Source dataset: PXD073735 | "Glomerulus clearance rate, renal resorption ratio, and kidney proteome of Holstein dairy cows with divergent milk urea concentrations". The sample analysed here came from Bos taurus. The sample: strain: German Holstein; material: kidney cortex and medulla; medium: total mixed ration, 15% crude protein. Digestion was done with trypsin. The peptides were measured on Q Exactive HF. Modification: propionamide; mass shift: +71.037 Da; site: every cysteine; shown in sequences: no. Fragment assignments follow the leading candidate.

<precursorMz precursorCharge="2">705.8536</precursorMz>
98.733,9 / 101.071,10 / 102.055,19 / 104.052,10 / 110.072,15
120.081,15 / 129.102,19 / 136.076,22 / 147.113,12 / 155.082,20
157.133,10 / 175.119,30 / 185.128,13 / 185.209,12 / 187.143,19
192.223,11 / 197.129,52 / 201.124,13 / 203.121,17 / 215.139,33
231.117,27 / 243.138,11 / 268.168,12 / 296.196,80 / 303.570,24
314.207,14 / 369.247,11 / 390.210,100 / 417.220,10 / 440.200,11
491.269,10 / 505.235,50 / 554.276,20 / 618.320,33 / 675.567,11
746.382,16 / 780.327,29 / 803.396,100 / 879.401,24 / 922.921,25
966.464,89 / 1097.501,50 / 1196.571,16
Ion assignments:
  175.119 y1
  390.210 y4
  505.235 y5
  618.320 y6
  746.382 y7
  803.396 y8
  966.464 y9
  1097.501 y10
  1196.571 y11
  215.139 b2
  314.207 b3
  197.129 b2-H2O
  296.196 b3-H2O
  187.143 a2
  201.124 TV internal
  203.121 VM-CO internal
  231.117 VM internal
  101.071 immonium Q
  104.052 immonium M
  136.076 immonium Y
Call: LTVMYGQIN(+0.98)GASR (confidence 0.99)
Modifications: deamidation on N9
Monoisotopic mass: 1409.6973 Da
Bond coverage: 9 of 12
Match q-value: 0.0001
Protein match: E3 ubiquitin/ISG15 ligase TRIM25 (TRIM25, A6QLA8)
Protein positions: 207-219